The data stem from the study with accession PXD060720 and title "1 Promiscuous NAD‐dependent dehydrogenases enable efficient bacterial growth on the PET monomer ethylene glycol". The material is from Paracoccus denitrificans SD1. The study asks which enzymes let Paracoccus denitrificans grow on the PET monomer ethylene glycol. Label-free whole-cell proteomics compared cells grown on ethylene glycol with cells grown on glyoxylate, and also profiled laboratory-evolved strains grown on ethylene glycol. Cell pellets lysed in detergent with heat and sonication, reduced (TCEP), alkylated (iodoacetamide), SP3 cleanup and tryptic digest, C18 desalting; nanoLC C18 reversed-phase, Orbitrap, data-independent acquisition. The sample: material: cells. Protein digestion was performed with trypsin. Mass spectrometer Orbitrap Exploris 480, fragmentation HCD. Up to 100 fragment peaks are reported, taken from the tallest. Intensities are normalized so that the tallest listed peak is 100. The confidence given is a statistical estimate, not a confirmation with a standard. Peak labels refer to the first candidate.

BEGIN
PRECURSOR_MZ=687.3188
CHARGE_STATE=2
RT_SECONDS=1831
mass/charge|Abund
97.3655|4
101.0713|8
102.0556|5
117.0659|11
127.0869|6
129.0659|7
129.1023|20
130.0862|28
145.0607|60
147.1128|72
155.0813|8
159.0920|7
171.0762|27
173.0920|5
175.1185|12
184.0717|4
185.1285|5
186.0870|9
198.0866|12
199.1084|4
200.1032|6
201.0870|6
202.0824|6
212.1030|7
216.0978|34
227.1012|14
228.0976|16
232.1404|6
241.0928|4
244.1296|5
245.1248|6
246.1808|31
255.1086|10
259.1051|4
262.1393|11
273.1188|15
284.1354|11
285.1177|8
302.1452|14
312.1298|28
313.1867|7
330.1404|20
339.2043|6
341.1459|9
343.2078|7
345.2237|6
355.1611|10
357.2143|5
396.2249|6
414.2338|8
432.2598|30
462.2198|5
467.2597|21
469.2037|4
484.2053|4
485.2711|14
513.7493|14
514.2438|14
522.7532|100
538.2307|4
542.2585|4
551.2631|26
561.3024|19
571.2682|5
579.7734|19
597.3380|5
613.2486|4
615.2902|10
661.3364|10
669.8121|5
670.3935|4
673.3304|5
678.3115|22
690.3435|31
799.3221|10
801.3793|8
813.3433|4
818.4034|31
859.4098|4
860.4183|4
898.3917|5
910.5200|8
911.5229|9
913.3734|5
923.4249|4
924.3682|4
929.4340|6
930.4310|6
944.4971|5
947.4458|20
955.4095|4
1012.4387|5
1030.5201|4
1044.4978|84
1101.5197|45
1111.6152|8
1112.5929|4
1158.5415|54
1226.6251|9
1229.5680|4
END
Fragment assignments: y1 +K 147.1128, y2 +V 246.1808, y3 +W 432.2598, y4 +E 561.3024, y5 +E 690.3435, y6 +Q 818.4034, y7 +E 947.4458, y8 +P 1044.4978, y8^2 522.7532, y9 +G 1101.5197, y9^2 551.2631, y10 +G 1158.5415, y10^2 579.7734, y11 +A 1229.5680, y11^2 615.2902, b2 +SG 145.0607, b3 +A 216.0978, b4 +G 273.1188, b5 +G 330.1404, b9 813.3433, y1-18 129.1023, y1-17 130.0862, y6-17 801.3793, y7-18 929.4340, y8-18^2 513.7493, y8-17^2 514.2438, y9-18^2 542.2585, b3-18 198.0866, b4-18 255.1086, b5-18 312.1298, b7-18 538.2307, b10-18 924.3682, a2 117.0659, a4 245.1248, a5 302.1452, p-18^2 678.3115, internal-GP-28 127.0869, internal-GA 129.0659, internal-GP 155.0813, internal-GAG 186.0870, internal-PE-28 199.1084, internal-GGP 212.1030, internal-PE 227.1012, internal-GGPE 341.1459, internal-PEQ 355.1611, internal-PEQE 484.2053, internal-PEQEE 613.2486, internal-PEQEEW 799.3221, imm(Q) 101.0713, imm(E) 102.0556, imm(W) 159.0920, y7-18 isotope 930.4310
Shortlist:
#1 SGAGGPEQEEWVK - very strong
Modifications: none
Elemental formula: C59H88N16O22
Calculated monoisotopic mass: 1372.6259 Da
Bond coverage: 11 of 12
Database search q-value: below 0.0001
Taxon: Paracoccus denitrificans
Neutral mass: 1372.623 Da